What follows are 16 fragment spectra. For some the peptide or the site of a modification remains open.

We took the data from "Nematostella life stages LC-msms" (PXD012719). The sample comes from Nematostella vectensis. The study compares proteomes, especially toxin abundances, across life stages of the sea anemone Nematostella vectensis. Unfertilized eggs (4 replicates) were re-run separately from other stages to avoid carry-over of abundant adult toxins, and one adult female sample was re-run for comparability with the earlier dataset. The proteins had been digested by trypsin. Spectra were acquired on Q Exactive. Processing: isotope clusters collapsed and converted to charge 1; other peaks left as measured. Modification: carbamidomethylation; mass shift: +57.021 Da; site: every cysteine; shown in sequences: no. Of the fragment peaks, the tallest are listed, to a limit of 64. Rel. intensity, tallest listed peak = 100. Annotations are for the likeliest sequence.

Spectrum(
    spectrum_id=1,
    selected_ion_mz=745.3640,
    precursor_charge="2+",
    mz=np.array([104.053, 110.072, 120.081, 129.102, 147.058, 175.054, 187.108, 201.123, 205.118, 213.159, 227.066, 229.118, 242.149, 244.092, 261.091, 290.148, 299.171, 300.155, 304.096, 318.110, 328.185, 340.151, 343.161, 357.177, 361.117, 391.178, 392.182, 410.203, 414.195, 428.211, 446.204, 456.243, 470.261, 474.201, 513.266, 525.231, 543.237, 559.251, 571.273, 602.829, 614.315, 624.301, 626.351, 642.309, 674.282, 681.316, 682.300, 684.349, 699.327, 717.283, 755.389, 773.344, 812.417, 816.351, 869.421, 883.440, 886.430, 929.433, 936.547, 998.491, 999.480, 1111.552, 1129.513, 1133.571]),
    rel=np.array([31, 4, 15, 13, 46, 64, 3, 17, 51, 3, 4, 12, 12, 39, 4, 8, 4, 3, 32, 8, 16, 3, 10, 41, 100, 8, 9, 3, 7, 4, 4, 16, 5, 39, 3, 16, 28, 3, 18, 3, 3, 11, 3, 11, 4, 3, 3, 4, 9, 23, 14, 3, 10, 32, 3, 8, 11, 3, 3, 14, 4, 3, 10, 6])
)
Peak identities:
- y3, 391.178
- b3, 343.161
- b4, 414.195
- b5, 513.266
- b6, 614.315
- b8, 929.433
- y1-H2O, 129.102
Call: INDAVTWEAVEDK
Est. probability: 0.30

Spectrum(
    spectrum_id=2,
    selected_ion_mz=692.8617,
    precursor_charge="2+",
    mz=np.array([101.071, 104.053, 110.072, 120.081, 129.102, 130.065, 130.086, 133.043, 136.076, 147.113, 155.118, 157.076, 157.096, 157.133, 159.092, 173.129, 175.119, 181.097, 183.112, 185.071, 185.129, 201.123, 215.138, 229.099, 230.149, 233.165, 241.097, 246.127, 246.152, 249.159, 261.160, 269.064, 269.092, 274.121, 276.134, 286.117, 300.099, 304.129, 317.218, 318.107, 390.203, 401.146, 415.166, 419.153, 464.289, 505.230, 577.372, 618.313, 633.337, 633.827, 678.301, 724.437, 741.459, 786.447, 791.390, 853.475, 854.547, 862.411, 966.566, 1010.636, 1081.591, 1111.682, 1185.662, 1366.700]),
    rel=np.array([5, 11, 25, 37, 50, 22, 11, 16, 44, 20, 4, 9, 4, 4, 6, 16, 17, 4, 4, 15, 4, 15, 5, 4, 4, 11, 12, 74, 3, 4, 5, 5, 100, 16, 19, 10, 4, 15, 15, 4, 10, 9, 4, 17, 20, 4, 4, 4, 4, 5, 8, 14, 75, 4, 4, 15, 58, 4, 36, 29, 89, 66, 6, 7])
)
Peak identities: none
Call: no reliable match

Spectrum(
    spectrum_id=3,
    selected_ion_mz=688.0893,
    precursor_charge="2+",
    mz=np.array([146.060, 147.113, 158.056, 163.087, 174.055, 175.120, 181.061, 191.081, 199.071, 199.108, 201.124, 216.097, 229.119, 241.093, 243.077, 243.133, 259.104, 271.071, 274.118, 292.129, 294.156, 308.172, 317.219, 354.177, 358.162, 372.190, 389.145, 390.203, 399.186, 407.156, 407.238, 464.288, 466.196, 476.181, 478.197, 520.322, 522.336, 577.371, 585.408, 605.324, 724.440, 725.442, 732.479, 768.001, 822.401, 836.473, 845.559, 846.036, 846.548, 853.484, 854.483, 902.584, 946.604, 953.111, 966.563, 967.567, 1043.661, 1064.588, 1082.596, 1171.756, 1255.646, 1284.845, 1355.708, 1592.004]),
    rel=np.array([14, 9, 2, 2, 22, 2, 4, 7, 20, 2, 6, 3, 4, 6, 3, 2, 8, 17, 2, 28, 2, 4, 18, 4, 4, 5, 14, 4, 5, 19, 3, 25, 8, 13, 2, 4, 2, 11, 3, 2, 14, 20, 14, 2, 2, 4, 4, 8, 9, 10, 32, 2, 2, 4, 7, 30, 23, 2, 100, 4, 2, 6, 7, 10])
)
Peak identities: none
Call: unassigned

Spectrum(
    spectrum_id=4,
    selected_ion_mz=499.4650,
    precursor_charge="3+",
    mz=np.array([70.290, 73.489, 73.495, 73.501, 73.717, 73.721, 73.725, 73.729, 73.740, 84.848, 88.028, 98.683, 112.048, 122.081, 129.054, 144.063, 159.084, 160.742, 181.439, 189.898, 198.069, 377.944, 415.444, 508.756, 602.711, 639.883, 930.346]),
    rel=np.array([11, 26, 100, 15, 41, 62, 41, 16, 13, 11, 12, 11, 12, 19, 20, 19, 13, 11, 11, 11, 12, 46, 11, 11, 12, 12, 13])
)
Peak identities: none
Call: none found

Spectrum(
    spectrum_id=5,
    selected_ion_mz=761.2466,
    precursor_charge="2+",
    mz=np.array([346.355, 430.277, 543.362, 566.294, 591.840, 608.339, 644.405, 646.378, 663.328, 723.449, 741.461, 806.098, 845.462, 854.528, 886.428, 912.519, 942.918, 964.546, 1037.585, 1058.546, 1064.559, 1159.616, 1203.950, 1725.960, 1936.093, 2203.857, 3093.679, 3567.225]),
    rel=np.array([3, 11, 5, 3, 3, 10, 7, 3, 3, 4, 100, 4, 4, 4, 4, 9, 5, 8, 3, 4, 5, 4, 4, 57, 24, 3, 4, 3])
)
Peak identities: none
Call: unknown

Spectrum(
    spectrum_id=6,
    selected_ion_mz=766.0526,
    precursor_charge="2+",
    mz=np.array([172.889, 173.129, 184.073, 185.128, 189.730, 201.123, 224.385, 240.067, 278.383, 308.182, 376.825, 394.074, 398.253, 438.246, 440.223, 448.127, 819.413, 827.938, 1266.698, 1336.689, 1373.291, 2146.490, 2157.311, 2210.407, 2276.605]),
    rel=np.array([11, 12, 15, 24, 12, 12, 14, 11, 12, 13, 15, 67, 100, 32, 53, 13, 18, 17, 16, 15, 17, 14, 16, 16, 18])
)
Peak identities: none
Call: no peptide assigned

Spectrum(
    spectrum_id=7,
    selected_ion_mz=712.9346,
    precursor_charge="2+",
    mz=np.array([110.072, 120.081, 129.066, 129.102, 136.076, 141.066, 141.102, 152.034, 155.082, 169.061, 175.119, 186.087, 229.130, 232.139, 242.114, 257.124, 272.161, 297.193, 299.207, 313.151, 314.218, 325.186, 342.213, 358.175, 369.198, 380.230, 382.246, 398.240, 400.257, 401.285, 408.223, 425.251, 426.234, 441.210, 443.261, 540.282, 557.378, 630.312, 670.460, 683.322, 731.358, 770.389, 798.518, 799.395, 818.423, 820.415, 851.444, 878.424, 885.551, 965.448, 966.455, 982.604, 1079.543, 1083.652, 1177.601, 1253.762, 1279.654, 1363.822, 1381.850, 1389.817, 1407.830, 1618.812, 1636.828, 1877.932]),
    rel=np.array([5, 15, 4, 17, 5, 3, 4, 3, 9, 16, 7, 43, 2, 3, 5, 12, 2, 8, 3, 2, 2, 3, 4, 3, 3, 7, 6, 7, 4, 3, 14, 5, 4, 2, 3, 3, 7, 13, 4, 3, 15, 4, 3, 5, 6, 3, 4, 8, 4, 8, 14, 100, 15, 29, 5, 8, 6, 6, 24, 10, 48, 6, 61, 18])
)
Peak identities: none
Call: none found

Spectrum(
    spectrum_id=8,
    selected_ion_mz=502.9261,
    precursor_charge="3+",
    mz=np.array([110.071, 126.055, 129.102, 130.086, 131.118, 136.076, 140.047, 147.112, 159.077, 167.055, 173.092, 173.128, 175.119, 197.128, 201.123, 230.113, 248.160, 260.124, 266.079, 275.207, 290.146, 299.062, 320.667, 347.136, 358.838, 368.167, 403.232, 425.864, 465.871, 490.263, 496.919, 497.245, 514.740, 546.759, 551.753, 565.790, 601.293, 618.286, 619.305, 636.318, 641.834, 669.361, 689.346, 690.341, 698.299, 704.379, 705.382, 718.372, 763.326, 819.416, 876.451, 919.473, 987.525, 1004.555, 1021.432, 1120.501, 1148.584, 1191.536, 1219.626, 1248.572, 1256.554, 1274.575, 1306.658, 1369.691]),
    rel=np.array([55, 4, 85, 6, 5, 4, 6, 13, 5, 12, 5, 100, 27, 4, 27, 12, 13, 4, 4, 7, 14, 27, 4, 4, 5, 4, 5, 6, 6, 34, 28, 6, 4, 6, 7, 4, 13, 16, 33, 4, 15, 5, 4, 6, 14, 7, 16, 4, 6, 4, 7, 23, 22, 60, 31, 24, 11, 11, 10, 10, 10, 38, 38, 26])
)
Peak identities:
- y1, 147.112
- y4, 490.263
- y5, 619.305
- y6, 718.372
- b2, 159.077
- y1-H2O, 129.102
- y1-NH3, 130.086
- y5-H2O, 601.293
- precursor-H2O 3+, 496.919
- precursor-NH3 3+, 497.245
Call: ASSSGATRAVEVM[+15.9949]PK
Est. probability: 0.60

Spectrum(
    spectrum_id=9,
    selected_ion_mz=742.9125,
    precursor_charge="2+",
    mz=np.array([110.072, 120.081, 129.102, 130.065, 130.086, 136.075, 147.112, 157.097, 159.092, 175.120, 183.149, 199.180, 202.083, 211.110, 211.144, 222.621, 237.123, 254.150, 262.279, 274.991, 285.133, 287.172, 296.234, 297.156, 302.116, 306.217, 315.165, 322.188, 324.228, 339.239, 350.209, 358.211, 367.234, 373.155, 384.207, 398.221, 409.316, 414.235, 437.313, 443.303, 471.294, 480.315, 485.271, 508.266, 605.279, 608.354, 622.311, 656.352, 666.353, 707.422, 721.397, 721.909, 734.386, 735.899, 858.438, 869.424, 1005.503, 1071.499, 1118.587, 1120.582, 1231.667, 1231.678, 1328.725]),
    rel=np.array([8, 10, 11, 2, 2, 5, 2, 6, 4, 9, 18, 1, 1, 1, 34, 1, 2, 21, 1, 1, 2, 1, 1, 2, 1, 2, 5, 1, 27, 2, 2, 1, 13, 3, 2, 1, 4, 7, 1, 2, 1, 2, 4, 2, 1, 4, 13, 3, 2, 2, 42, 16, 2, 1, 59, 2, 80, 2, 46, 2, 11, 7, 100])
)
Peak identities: none
Call: unidentified

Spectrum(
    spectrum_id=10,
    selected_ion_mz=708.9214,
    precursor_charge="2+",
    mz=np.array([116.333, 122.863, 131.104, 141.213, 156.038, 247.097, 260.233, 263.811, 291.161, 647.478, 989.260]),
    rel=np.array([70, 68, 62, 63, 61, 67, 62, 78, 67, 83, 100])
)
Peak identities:
- y3, 291.161
Call: KLRIGVFGPTGSGK
Est. probability: 0.30

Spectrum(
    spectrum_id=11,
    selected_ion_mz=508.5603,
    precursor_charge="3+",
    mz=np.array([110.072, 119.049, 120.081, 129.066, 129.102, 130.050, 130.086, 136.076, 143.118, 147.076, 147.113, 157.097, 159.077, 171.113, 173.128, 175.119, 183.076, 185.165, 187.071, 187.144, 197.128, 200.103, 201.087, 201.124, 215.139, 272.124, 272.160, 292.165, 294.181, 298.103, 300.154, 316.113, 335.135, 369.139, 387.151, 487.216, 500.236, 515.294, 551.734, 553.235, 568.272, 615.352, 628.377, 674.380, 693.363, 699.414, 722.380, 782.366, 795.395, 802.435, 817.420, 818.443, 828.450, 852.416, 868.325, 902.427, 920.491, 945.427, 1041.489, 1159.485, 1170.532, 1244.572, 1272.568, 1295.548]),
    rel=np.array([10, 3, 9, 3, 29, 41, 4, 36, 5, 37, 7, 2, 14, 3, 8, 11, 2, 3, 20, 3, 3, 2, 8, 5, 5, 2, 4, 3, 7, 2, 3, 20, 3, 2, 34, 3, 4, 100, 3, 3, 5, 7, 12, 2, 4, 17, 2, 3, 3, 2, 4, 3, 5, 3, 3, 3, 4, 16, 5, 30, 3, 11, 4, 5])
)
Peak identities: none
Call: unassigned

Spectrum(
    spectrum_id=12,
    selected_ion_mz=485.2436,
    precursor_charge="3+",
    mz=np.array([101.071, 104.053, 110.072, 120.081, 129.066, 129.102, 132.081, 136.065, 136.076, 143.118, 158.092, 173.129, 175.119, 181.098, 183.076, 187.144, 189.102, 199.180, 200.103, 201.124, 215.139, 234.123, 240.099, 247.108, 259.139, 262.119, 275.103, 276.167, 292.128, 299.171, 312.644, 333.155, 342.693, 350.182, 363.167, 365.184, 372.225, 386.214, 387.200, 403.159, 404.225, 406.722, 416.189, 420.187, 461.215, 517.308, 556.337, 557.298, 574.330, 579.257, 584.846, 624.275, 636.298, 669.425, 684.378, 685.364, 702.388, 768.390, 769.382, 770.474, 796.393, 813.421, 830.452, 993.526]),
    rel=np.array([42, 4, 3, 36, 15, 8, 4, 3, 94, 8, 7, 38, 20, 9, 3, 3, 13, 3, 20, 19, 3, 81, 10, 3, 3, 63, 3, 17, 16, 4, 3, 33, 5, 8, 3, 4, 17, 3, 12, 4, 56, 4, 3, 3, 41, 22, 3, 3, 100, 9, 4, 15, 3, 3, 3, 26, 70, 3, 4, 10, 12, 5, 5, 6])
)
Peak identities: none
Call: no peptide assigned

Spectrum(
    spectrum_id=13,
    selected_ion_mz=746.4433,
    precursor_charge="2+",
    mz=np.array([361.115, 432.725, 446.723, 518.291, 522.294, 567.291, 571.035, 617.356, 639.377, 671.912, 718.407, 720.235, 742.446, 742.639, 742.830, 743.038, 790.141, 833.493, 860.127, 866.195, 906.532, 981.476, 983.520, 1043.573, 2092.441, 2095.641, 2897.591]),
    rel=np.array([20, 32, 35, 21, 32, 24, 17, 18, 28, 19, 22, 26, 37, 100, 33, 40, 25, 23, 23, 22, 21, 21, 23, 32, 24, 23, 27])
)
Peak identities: none
Call: unknown

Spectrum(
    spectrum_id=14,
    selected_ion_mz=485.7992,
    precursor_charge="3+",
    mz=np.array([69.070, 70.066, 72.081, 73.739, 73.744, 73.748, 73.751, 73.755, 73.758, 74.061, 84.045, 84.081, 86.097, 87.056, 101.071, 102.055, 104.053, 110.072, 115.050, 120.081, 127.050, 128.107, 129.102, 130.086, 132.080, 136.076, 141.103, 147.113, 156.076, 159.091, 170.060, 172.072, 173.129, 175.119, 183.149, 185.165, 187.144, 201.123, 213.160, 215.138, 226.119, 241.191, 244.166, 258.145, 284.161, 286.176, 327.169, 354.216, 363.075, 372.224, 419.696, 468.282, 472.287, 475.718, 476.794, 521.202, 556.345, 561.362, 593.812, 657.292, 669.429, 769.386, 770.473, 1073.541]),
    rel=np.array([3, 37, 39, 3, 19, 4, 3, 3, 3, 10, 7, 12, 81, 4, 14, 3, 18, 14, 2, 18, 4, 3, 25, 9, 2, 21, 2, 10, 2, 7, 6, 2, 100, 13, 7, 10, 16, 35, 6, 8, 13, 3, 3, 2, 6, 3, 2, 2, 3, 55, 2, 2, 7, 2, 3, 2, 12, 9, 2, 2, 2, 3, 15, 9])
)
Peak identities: none
Call: not identified

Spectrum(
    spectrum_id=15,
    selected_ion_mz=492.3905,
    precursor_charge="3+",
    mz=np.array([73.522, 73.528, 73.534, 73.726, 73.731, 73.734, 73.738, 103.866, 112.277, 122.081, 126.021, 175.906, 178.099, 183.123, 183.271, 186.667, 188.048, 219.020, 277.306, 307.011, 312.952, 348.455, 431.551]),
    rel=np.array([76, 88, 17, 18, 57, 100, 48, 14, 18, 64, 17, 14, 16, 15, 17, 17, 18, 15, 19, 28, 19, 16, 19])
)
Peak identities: none
Call: no reliable match

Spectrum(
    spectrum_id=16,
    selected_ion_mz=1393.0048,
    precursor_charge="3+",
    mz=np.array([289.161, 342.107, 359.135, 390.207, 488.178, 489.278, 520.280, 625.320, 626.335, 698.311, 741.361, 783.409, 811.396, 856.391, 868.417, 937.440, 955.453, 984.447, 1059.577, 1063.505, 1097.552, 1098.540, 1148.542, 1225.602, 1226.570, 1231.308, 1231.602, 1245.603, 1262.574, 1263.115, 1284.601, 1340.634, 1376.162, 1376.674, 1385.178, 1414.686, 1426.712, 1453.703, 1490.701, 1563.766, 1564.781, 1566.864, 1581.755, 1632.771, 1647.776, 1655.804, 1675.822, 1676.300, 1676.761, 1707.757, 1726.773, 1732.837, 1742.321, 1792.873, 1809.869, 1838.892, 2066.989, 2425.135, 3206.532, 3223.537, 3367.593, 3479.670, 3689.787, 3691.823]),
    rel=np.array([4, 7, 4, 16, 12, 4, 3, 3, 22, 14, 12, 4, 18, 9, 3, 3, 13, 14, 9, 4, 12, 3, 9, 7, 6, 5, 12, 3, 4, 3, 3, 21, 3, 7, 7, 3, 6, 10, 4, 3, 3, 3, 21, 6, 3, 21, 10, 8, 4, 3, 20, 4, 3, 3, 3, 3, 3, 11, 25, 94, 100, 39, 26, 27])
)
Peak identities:
- y2, 289.161
- y3, 390.207
- y4, 489.278
- y5, 626.335
- y10, 1225.602
- y30, 3479.670
- y32, 3689.787
- b3, 359.135
- b4, 488.178
- b6, 698.311
- b7, 811.396
- b8, 868.417
- b9, 955.453
- y13-NH3, 1563.766
- b9-H2O, 937.440
- y13-NH3 13C, 1564.781
Call: WGDEPILGSPFEVNIVETQQELDQLNELQDNHVTNR
Est. probability: 0.90
PTMs: none | Bonds covered: 11 of 35 | Source protein: Calponin-homology (CH) domain-containing protein (NEMVEDRAFT_v1g240553, A7RTE6) | Taxon: Nematostella vectensis